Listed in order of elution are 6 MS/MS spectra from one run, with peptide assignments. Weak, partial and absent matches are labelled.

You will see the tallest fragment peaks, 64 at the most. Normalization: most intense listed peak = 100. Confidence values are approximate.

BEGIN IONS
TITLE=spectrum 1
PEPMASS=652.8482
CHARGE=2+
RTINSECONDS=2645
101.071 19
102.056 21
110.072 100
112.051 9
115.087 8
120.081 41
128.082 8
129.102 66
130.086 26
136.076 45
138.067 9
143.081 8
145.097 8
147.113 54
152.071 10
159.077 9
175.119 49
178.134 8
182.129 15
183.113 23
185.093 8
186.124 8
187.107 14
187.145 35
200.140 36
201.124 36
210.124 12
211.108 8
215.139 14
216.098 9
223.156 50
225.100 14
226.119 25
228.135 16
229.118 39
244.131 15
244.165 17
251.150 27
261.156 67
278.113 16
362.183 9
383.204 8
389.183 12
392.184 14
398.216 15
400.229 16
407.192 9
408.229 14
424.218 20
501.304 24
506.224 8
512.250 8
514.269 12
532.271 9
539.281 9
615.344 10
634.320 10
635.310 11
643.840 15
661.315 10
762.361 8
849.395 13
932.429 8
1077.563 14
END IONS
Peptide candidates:
1. QVFEK(cm)NPGTVK, 40%
Matched peaks: 101.071 = a1 | 102.056 = Imm-E | 120.081 = Imm-F | 129.102 = y1-H2O | 130.086 = y1-NH3 | 147.113 = y1 | 200.140 = a2 | 210.124 = b2-H2O | 211.108 = b2-NH3 | 228.135 = b2 | 251.150 = y5 2+ | 501.304 = y5 | 539.281 = y9 2+ | 615.344 = y6 | 643.840 = parent-H2O 2+ | 1077.563 = y9

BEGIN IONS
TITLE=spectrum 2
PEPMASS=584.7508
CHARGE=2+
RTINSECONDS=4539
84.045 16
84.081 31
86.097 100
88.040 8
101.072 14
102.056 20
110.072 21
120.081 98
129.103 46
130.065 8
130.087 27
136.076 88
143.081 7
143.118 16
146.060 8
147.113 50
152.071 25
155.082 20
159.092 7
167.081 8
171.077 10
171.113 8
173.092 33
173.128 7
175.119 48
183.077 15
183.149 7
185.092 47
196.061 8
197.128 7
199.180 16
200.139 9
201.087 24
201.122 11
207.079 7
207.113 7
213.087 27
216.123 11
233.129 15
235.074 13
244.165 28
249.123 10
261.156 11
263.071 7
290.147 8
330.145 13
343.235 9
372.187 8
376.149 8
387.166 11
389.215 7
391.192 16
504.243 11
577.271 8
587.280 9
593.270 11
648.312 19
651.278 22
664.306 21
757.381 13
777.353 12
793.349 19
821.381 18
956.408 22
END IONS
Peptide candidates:
1. DPYEAW(ox)TDR, 75%
Matched peaks: 84.045 = Imm-E-H2O | 88.040 = a1 | 102.056 = Imm-E | 136.076 = Imm-Y | 159.092 = Imm-W | 175.119 = y1 | 185.092 = a2 | 213.087 = b2 | 290.147 = y2 | 376.149 = b3 | 391.192 = y3 | 593.270 = y4 | 664.306 = y5 | 793.349 = y6 | 956.408 = y7

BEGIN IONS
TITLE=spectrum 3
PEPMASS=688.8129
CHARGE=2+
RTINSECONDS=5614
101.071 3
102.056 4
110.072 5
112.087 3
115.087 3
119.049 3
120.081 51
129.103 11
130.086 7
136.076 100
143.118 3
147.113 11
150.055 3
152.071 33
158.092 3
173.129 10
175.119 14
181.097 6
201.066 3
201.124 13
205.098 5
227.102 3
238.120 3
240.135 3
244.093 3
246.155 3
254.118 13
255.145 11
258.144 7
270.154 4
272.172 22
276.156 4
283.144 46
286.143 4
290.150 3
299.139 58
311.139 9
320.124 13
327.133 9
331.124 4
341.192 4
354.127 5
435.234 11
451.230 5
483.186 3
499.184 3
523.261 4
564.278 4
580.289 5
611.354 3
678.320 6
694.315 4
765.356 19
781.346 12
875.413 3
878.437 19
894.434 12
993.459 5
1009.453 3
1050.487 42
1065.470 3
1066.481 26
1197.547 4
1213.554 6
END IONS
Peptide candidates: no confident match

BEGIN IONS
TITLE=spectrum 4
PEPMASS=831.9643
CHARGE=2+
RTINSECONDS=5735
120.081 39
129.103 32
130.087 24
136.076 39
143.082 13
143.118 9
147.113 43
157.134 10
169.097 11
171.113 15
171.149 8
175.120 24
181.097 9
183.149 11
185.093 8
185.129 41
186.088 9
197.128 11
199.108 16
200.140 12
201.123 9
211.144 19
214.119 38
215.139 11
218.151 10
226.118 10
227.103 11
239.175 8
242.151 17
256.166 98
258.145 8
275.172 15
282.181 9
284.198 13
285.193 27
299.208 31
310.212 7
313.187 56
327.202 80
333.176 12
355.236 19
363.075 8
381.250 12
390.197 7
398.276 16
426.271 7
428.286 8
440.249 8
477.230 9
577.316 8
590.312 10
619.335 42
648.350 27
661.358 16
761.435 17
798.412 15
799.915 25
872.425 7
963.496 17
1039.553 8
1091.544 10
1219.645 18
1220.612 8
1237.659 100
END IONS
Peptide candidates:
1. IAAAVPTIQHALSN(deam)GAK, 99%
Modifications: deamidation on N14; Matched intensity: 69%; From protein: Probable phosphoglycerate kinase (pgk-1, P91427); Location: 40-56; Organism: Caenorhabditis elegans; Order taken from the database: I1-A2, P6-T7, I8-Q9
Matched peaks: 129.103 = y1-H2O | 130.087 = y1-NH3 | 143.082 = internal AA | 143.118 = internal AV-CO | 147.113 = y1 | 157.134 = a2 | 171.113 = internal AV | 181.097 = internal PT-H2O | 185.129 = b2 | 197.128 = internal VP | 199.108 = internal PT | 200.140 = y2-H2O | 201.123 = y2-NH3 | 214.119 = internal AAA | 215.139 = internal TI | 218.151 = y2 | 242.151 = internal IQ | 256.166 = b3 | 258.145 = y3-NH3 | 275.172 = y3 | 299.208 = a4 | 313.187 = internal AAAV | 327.202 = b4 | 390.197 = y4 | 398.276 = a5 | 426.271 = b5 | 440.249 = internal PTIQ | 477.230 = y5 | 590.312 = y6 | 619.335 = y12 2+ | 648.350 = internal PTIQHA | 661.358 = y7 | 798.412 = y8 | 1039.553 = y10 | 1219.645 = y12-H2O | 1237.659 = y12

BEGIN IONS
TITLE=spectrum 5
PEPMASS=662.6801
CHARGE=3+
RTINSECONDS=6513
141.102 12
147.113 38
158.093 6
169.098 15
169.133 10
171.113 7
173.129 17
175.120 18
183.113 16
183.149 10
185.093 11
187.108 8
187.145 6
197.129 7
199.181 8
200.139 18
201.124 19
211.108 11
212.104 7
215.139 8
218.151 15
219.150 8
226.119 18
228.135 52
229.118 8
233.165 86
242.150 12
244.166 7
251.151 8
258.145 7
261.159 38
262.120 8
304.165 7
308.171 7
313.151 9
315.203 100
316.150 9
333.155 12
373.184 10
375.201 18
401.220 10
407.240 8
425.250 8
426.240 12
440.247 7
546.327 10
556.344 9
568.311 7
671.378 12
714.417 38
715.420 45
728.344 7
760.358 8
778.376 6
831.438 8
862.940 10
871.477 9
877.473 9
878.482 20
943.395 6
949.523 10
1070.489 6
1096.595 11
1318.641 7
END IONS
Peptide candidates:
1. IFVGLHGM(ox)NESLDIQPAK picked at isotope +1, 98%
Modifications: oxidation on M8; Matched intensity: 43%; From protein: Aquaporin-9 (aqp-8, Q7Z138); Location: 258-275; Organism: Caenorhabditis elegans; Order taken from the database: I1-F2, V3-L5, G7-E10, S11-L12, I14-Q15
Matched peaks: 147.113 = y1 | 200.139 = y2-H2O | 201.124 = y2-NH3 | 218.151 = y2 | 233.165 = a2 | 261.159 = b2 | 304.165 = internal FVG | 308.171 = internal GLH | 315.203 = y3 | 316.150 = internal SLD | 407.240 = internal VGLH | 425.250 = y4-H2O | 426.240 = y4-NH3 | 556.344 = y5 | 671.378 = y6 | 728.344 = y13 2+ | 862.940 = y16 2+ | 871.477 = y8 | 1318.641 = y12

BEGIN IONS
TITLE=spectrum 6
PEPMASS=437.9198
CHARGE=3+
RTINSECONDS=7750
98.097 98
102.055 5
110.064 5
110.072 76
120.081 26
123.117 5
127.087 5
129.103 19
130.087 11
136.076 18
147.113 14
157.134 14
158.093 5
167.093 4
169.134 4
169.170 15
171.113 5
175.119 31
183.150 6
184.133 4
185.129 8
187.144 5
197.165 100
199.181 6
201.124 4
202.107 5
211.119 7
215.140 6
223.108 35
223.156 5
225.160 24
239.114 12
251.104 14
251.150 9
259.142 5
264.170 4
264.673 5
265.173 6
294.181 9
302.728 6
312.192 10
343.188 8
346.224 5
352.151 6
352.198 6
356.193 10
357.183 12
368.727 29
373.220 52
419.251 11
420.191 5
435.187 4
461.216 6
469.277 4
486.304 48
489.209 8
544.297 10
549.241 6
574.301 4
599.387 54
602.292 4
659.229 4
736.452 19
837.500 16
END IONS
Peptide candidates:
1. (+26)-VVSYTHLLPTR, 85%
Modifications: an acetaldehyde adduct on the N-terminus; Matched intensity: 75%; From protein: Large ribosomal subunit protein eL27 (rpl-27, P91914); Location: 74-84; Organism: Caenorhabditis elegans; Order taken from the database: V1-V2, P9-T10
Matched peaks: 98.097 = a1 | 110.072 = Imm-H | 136.076 = Imm-Y | 158.093 = y1-NH3 | 175.119 = y1 | 197.165 = a2 | 211.119 = internal TH-CO | 223.108 = internal SY-CO | 223.156 = internal HL-CO | 225.160 = b2 | 239.114 = internal TH | 251.104 = internal SY | 251.150 = internal HL | 259.142 = y2-NH3 | 294.181 = b3-H2O | 312.192 = b3 | 352.151 = internal SYT | 352.198 = internal THL | 356.193 = y3-NH3 | 357.183 = b6 2+ | 368.727 = y6 2+ | 373.220 = y3 | 419.251 = y7 2+ | 469.277 = y4-NH3 | 486.304 = y4 | 489.209 = internal SYTH | 544.297 = y9 2+ | 599.387 = y5 | 736.452 = y6 | 837.500 = y7

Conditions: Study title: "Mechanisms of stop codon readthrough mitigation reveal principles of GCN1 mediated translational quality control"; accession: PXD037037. Species in the dataset: Caenorhabditis elegans and Homo sapiens. The proteins had been digested by trypsin. Measured on Q Exactive HF (HCD).